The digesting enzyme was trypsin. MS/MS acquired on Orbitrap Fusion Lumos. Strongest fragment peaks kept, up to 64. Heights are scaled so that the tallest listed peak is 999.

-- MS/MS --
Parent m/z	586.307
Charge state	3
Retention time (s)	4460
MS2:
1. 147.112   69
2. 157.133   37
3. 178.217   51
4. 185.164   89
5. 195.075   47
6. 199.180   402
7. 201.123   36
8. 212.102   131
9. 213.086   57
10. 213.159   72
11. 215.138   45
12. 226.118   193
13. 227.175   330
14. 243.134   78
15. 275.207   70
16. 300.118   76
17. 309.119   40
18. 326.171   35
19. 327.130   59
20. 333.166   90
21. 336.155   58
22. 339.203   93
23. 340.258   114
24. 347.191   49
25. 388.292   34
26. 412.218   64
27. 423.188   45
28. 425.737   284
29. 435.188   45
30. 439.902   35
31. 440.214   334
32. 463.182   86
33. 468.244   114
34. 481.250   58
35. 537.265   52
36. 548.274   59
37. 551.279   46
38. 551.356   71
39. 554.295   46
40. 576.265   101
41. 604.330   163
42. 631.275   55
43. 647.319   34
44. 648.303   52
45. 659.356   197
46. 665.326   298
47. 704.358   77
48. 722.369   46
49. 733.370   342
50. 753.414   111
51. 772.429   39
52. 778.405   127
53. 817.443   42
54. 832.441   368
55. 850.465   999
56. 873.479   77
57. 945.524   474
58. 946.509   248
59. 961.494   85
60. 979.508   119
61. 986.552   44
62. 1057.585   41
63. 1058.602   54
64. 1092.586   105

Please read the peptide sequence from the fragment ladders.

Precursor m/z 586.307, charge 3+, neutral mass 1755.899 Da.

y series, read from the C-terminus, starting from water plus a proton (19.018):
y1 147.112: +128.094 = K
y2 275.207: +128.095 = K
y3 388.292: +113.085 = L/I
y4 551.356: +163.064 = Y
y6 753.414: +202.058 = a mass that would fit A + M, or D + S
y7 850.465: +97.051 = P
y8 979.508: +129.043 = E
y9 1092.586: +113.078 = L/I
Spacing between the final y ion and MH+: 664.32 = a gap (residues unknown)

Beginning at a proton (1.007), read the b ions from the N-terminus:
b2 212.102: +211.095 = a mass that would fit N + P
b3 327.130: +115.028 = D
b4 440.214: +113.084 = L/I
b5 537.265: +97.051 = P
b6 665.326: +128.061 = Q
b7 778.405: +113.079 = L/I

The steps fix [gap 211.095]DLPQLEP[gap 202.058]YLKK, where a mass stands for residues that they leave open. L stands for leucine or isoleucine, which have the same mass.

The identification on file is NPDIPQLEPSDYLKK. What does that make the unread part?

- NP: calculated 211.096, observed 211.095
- SD: calculated 202.059, observed 202.058
Its calculated mass is 1755.904 Da, and the precursor gives 1755.899.

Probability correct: 0.99
Peaks accounted for:
147.112  y1
195.075  b2-NH3
212.102  b2
213.086  internal-PD
215.138  internal-LE-CO
226.118  internal-PQ
243.134  internal-LE
275.207  y2
300.118  internal-PSD
309.119  b3-H2O
326.171  internal-PDI
327.130  b3
339.203  internal-IPQ
388.292  y3
412.218  a4
423.188  b4-NH3
425.737  y7^2
440.214  b4
463.182  internal-PSDY
468.244  internal-PQLE
481.250  y8-H2O^2
537.265  b5
551.279  internal-PDIPQ
551.356  y4
576.265  internal-PSDYL
647.319  b6-H2O
648.303  b6-NH3
659.356  y11^2
665.326  b6
704.358  internal-PSDYLK
753.414  y6
778.405  b7
850.465  y7
961.494  y8-H2O
979.508  y8
1092.586  y9